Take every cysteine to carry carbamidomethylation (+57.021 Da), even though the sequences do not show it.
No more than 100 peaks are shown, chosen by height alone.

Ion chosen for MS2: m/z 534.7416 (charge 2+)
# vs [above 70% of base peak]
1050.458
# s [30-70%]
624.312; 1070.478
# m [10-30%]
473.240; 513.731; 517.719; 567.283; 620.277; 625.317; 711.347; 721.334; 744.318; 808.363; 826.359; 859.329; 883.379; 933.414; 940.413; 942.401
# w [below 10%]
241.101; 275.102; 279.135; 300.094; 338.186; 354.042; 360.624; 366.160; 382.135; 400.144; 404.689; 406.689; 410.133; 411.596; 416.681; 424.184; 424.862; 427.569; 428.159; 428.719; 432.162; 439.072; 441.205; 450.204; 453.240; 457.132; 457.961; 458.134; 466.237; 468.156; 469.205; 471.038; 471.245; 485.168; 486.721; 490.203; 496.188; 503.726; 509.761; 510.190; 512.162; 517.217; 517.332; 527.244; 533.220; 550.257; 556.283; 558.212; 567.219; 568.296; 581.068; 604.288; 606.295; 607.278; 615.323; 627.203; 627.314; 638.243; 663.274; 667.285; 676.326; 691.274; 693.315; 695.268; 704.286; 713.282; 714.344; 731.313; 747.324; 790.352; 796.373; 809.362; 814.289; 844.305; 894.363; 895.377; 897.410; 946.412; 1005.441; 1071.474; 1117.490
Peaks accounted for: [(338.186, "y2+ +YR"), (466.237, "y3+ +Q"), (567.283, "y4+ +T"), (624.312, "y5+ +G"), (711.347, "y6+ +S"), (826.359, "y7+ +D"), (883.379, "y8+ +G"), (940.413, "y9+ +G"), (894.363, "b9+"), (550.257, "y4-NH3+"), (606.295, "y5-H2O+"), (607.278, "y5-NH3+"), (808.363, "y7-H2O+"), (404.689, "y7-H2O++"), (485.168, "b6-NH3+"), (713.282, "b8-H2O+"), (625.317, "y5+ isotope"), (809.362, "y7-H2O+ isotope")]
Interpretation: QGGDSGTQYR
Estimated probability: 0.99
Mods: none | Calculated mass: 1067.4632 Da | Precursor mass error: +5.1 ppm | Backbone bonds with an ion: 9 of 9 | Taxon: Flavobacterium johnsoniae | Order taken from the database: none

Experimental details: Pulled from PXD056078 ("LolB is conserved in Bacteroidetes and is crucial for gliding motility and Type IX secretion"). Sampled organism(s): Flavobacterium johnsoniae. Protease for the digest: trypsin. Recorded on timsTOF Pro.